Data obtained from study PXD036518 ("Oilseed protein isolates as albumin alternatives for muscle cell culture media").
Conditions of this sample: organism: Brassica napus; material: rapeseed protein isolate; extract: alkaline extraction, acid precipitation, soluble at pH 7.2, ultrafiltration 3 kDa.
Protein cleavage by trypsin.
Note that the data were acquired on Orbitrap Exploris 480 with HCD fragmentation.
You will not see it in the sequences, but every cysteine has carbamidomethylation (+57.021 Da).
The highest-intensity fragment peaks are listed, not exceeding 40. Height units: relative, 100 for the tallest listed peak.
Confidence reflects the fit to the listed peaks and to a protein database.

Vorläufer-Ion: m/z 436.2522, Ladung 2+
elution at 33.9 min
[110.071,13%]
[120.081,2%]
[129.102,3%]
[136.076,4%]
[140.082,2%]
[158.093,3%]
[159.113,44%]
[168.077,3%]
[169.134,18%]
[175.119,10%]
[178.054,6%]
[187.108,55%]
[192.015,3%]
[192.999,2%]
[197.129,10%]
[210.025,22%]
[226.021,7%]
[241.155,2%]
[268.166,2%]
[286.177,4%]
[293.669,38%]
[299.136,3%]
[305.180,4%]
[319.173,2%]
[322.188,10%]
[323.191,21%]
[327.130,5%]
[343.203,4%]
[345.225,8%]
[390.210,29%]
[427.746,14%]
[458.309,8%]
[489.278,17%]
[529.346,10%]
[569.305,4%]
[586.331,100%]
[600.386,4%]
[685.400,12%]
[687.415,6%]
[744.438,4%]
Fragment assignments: y1-NH3 = 158.093, a2 = 159.113, int(VP-CO) = 169.134, y1 = 175.119, b2 = 187.108, int(VP) = 197.129, b3-H2O = 268.166, b3 = 286.177, y6++ = 293.669, y3 = 319.173, y7++ = 343.203, y4 = 390.210, y5 = 489.278, y6-NH3 = 569.305, y6 = 586.331, y7 = 685.400
Best match: SVVPVASGR (firm)
Error: -2.8 ppm
Intensity explained: 68%
Bonds covered: 6 of 8
Order taken from the database: S1-V2, S7-G8